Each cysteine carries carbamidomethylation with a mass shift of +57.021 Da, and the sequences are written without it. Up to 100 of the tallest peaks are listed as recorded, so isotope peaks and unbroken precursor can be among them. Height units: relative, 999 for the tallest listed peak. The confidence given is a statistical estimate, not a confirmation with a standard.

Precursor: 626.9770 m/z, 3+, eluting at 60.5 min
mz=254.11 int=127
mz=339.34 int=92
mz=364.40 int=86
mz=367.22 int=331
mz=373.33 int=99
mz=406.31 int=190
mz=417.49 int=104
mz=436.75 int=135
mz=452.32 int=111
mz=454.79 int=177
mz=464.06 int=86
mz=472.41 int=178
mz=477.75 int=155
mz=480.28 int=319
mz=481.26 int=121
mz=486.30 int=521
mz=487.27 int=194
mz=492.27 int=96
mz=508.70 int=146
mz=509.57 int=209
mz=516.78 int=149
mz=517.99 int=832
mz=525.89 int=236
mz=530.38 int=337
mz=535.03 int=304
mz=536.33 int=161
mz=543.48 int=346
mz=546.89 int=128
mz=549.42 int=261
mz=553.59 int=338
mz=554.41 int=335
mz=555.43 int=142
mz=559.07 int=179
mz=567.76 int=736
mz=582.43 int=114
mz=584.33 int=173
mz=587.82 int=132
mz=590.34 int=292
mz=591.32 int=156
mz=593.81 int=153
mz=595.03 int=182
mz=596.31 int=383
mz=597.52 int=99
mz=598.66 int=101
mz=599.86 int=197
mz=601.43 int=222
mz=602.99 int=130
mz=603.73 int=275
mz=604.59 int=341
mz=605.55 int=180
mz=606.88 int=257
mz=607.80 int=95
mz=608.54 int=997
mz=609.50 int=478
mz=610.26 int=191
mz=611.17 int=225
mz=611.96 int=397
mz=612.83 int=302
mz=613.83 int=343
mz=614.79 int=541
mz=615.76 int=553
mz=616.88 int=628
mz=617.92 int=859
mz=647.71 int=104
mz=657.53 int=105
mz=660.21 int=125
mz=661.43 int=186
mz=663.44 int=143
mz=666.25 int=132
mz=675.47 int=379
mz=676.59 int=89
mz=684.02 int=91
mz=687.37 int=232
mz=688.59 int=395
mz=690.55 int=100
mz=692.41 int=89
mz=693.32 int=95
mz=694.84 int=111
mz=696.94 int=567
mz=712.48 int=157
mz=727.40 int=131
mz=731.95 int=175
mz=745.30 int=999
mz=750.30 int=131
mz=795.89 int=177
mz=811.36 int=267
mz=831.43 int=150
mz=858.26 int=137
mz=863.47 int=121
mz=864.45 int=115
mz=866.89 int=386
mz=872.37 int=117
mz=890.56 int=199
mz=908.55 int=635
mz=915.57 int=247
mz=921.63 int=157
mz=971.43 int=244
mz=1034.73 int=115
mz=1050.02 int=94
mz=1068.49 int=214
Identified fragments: 745.30 y8+, 567.76 b9++, 908.55 y9+, 696.94 y13++, 486.30 b8++, 688.59 y7+, 866.89 b16++, 596.31 b10++, 675.47 b12++, 530.38 y5+, 535.03 y10++, 811.36 b7+, 971.43 b8+, 601.43 y6+, 1068.49 y10+, 406.31 b7++, 454.79 y9++, 795.89 b14++, 731.95 b13++, 584.33 b5+ or y11++, 712.48 b6+, 831.43 b15++, 417.49 y4+, 373.33 y8++
Likeliest peptide: YSHVPQVCYGSALQAAK
How sure: 0.99
Lower-ranked matches: none
Modifications: only the fixed ones
Theoretical neutral mass: 1877.9094 Da
Error: -0.1 ppm
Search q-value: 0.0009
Organism: Saccharomyces cerevisiae
Observed mass: 1877.909 Da

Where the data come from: Sample from Saccharomyces cerevisiae. Experimental condition: material: mother cells; treatment: alpha-factor synchronization; time: one cell cycle after G1 release; fraction: fraction 21. Proteins were proteolysed with trypsin. The mass spectrometer was LTQ Orbitrap. The fragment scans are low resolution (about ±0.5 m/z).